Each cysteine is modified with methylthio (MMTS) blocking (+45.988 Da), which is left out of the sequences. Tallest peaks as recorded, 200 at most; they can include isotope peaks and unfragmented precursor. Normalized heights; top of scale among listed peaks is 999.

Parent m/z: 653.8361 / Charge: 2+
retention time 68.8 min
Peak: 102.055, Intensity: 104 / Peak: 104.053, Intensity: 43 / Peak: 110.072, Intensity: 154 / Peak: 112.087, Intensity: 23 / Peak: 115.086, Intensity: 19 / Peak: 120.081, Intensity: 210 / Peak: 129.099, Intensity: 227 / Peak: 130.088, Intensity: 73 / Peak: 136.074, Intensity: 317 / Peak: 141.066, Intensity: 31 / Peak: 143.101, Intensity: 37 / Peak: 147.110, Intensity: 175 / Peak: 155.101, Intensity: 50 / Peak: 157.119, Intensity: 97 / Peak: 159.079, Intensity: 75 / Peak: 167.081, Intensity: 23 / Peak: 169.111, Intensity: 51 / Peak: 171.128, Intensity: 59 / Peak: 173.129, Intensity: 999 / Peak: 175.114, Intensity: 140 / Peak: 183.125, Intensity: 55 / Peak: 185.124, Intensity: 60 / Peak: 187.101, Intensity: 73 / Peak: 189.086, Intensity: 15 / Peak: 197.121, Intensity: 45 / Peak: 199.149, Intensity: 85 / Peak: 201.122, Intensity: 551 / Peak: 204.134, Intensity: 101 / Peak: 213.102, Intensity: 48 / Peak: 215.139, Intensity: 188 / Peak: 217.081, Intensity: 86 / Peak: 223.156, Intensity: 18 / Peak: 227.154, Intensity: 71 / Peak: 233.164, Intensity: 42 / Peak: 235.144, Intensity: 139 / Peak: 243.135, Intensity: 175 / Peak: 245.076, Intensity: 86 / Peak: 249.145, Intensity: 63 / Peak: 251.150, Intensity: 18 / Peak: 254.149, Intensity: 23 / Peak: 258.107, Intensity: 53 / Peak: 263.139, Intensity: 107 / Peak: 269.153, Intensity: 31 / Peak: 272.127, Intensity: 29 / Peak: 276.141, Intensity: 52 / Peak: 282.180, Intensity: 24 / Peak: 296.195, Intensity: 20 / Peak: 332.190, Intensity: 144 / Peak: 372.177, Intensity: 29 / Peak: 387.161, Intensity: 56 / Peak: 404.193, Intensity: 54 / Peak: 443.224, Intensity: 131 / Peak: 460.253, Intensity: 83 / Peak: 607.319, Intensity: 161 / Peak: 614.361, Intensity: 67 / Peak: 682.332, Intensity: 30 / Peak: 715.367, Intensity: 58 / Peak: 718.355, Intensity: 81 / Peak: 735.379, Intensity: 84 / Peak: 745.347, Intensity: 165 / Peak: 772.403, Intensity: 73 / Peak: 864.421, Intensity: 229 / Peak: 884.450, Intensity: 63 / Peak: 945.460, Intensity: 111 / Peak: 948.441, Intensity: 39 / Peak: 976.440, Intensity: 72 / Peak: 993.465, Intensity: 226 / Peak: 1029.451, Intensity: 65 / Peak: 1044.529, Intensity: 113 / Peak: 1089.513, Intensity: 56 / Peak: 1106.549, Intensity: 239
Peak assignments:
147.110	y1
204.134	y2
332.190	y3
460.253	y4
607.319	y5
735.379	y6
864.421	y7
993.465	y8
1106.549	y9
201.122	b2
130.088	y1-NH3
443.224	y4-NH3
718.355	y6-NH3
976.440	y8-NH3
1089.513	y9-NH3
296.195	b3-H2O
173.129	a2
215.139	int. LE-CO
243.135	int. LE
258.107	int. EQ
372.177	int. LEE
404.193	int. QFQ
102.055	imm E
120.081	imm F
Proposed peptide: SILEEQFQQGK [firm]
Calculated monoisotopic mass: 1305.6565 Da | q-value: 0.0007 | Measured neutral mass: 1305.658 Da | Order not shown by the fragments: S1-I2

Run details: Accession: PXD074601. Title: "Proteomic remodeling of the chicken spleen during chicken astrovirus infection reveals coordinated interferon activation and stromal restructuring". Derived from Gallus gallus. Sample conditions: strain: specific-pathogen-free White Leghorn; material: spleen; time: 4 days post-infection. The peptides come from proteins digested with trypsin. Acquisition instrument: Q Exactive.